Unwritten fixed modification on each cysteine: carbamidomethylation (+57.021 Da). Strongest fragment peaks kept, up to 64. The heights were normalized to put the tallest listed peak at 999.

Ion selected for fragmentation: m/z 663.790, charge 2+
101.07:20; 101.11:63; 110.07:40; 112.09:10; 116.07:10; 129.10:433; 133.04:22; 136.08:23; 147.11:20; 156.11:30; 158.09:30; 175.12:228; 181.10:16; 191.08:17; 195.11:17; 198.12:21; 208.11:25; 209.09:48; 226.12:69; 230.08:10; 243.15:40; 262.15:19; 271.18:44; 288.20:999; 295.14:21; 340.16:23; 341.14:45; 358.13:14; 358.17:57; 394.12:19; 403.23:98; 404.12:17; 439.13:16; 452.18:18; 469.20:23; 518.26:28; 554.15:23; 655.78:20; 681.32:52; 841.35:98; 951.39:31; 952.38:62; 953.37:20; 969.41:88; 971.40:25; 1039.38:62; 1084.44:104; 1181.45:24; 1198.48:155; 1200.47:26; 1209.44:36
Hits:
1. KNDQCYDDIR [99%]
Explained intensity: 75%; Bond coverage: 9 of 9; Order not fixed by the main ion series: none
Interpreted peaks:
101.07:20 "imm(Q)"; 101.11:63 "a1"; 110.07:40 "n/a"; 112.09:10 "imm(R-NH3)"; 116.07:10 "n/a"; 129.10:433 "n/a"; 133.04:22 "imm(C(cam))"; 136.08:23 "imm(Y)"; 147.11:20 "n/a"; 156.11:30 "n/a"; 158.09:30 "y1-NH3"; 175.12:228 "y1"; 181.10:16 "n/a"; 191.08:17 "n/a"; 195.11:17 "n/a"; 198.12:21 "n/a"; 208.11:25 "n/a"; 209.09:48 "n/a"; 226.12:69 "b2-NH3"; 230.08:10 "int. ND"; 243.15:40 "b2"; 262.15:19 "n/a"; 271.18:44 "y2-NH3"; 288.20:999 "y2"; 295.14:21 "n/a"; 340.16:23 "b3-H2O"; 341.14:45 "b3-NH3"; 358.13:14 "int. NDQ"; 358.17:57 "b3"; 394.12:19 "int. YDD"; 403.23:98 "y3"; 404.12:17 "int. DQC"; 439.13:16 "int. CYD"; 452.18:18 "n/a"; 469.20:23 "b4-NH3"; 518.26:28 "y4"; 554.15:23 "int. CYDD"; 655.78:20 "n/a"; 681.32:52 "y5"; 841.35:98 "y6"; 951.39:31 "y7-H2O"; 952.38:62 "y7-NH3"; 953.37:20 "n/a"; 969.41:88 "y7"; 971.40:25 "n/a"; 1039.38:62 "b8"; 1084.44:104 "y8"; 1181.45:24 "y9-NH3"; 1198.48:155 "y9"; 1200.47:26 "n/a"; 1209.44:36 "n/a"

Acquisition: Species sampled: Homo sapiens. The sample: material: lung tissue; clinical group: lung squamous cell carcinoma tumor; method: label-free LC-MS/MS, Q Exactive, basic reversed-phase fractionation; fraction: bRPLC fraction 07. Precursor fragmentation: HCD.